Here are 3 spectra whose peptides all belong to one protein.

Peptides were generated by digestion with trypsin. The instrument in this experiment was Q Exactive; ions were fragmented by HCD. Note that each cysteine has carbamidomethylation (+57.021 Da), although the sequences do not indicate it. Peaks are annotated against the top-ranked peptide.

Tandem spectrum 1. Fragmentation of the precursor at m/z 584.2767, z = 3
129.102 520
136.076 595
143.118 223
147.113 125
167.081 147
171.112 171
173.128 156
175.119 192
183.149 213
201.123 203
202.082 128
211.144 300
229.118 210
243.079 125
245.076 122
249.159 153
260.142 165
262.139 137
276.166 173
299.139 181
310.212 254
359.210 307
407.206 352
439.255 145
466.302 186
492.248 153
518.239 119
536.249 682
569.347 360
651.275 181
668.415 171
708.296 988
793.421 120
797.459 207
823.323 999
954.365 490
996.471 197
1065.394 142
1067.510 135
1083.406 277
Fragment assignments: 175.119: y1, 183.149: int PL-CO, 201.123: int VE-CO, 211.144: int PL, 229.118: int VE, 245.076: int DE, 260.142: b2, 276.166: y2, 310.212: int VPL, 359.210: b3, 407.206: y3, 439.255: int PLVE, 518.239: y4-H2O, 536.249: y4, 569.347: b5, 651.275: y5, 668.415: b6, 708.296: y6, 797.459: b7, 823.323: y7, 954.365: y8, 1065.394: y9-H2O, 1083.406: y9
Candidate sequences:
* MKVPLVEMDGDEMTR: very strong, 99%

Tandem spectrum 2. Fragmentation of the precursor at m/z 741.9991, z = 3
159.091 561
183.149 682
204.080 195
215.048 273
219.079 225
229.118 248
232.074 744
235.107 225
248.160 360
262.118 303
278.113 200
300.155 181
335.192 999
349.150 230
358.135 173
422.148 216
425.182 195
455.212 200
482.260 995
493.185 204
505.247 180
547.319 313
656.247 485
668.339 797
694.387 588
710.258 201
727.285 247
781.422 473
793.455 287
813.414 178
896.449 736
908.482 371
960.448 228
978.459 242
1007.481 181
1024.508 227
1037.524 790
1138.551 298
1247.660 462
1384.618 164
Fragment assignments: 159.091: Imm-W, 204.080: a2, 229.118: int LD, 232.074: b2, 235.107: int YA, 248.160: y2, 262.118: int FN, 278.113: int NY, 300.155: int ALD, 335.192: y3, 349.150: int NYA, 358.135: int NQD, 422.148: int CFN, 425.182: int FNY, 482.260: y4, 493.185: b4, 656.247: b5, 668.339: y5, 710.258: b6-NH3, 727.285: b6, 781.422: y6, 896.449: y7, 1007.481: y8-NH3, 1024.508: y8, 1138.551: y9, 1384.618: y11
Candidate sequences:
* ACFNYALDMNQDLWFSTK: very strong, 99%

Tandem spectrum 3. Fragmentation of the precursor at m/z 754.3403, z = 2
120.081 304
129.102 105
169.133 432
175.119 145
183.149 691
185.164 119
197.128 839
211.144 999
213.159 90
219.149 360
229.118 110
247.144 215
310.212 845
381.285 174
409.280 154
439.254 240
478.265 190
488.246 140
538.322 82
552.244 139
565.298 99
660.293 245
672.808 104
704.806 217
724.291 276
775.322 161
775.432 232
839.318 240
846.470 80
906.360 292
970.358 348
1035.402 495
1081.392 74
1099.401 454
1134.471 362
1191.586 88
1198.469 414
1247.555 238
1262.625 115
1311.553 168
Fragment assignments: 169.133: a2, 175.119: y1, 183.149: int PL-CO, 185.164: int LV-CO, 197.128: b2, 211.144: int PL, 213.159: int LV, 229.118: int VE, 310.212: b3, 381.285: a4, 409.280: b4, 439.254: int PLVE, 488.246: y4-CH4SO, 538.322: b5, 552.244: y4, 660.293: y6-CH4SO, 672.808: y12-CH4SO^2, 704.806: y12^2, 724.291: y6, 775.322: y7-CH4SO, 839.318: y7, 906.360: y8-CH4SO, 970.358: y8, 1035.402: y9-CH4SO, 1081.392: y9-H2O, 1099.401: y9, 1134.471: y10-CH4SO, 1198.469: y10, 1247.555: y11-CH4SO, 1311.553: y11
Candidate sequences:
* VPLVEMDGDEM(+15.99)TR: very strong, 99%

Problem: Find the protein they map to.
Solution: Isocitrate dehydrogenase [NADP] (Cthe_0285, A3DC45, Acetivibrio thermocellus).

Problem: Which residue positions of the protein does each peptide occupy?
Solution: MKVPLVEMDGDEMTR (6-20), VPLVEMDGDEMTR (8-20), ACFNYALDMNQDLWFSTK (193-210).

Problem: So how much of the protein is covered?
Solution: The covered part amounts to 33 of 402 residues (8%).